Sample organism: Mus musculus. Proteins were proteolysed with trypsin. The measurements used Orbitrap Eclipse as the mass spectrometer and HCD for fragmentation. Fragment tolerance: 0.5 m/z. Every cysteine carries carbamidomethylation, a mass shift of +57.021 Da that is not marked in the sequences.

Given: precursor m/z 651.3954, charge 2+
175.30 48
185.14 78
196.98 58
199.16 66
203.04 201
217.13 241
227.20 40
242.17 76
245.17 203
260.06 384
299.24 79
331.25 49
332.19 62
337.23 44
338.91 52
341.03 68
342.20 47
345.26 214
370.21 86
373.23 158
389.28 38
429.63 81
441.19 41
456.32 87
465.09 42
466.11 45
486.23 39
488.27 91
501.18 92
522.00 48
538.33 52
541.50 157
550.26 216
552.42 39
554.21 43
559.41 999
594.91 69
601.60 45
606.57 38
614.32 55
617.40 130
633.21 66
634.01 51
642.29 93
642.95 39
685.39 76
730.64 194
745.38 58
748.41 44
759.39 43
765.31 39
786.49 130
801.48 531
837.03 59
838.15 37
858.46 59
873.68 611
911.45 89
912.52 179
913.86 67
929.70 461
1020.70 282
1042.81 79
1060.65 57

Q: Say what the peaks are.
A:
- y(2), 260.06
- y(3), 373.23
- y(4), 501.18
- y(5), 614.32
- y(6), 685.39
- y(7), 786.49
- y(8), 873.68
- y(9), 1020.70
- y(10)(2+), 559.41
- y(11)(2+), 594.91
- b(2), 185.14
- b(6), 617.40
- b(8), 801.48
- b(9), 929.70
- b(10), 1042.81
- y(2)-H2O, 242.17
- b(9)-H2O, 911.45
- b(9)-NH3, 912.52
- a(5), 488.27
- precursor-H2O(2+), 642.29

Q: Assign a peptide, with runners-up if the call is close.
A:
  LAPFSTALQLLK [99%]

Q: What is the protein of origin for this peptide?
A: Aminoacyl tRNA synthase complex-interacting multifunctional protein 2 (Aimp2, Q8R010), residues 309 to 320.

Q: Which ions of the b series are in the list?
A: b2, b6, b8, b9 and b10.

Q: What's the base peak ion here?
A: mz=559.41; ion=y(10)(2+); description=the last 10 residues (PFSTALQLLK), charge 2+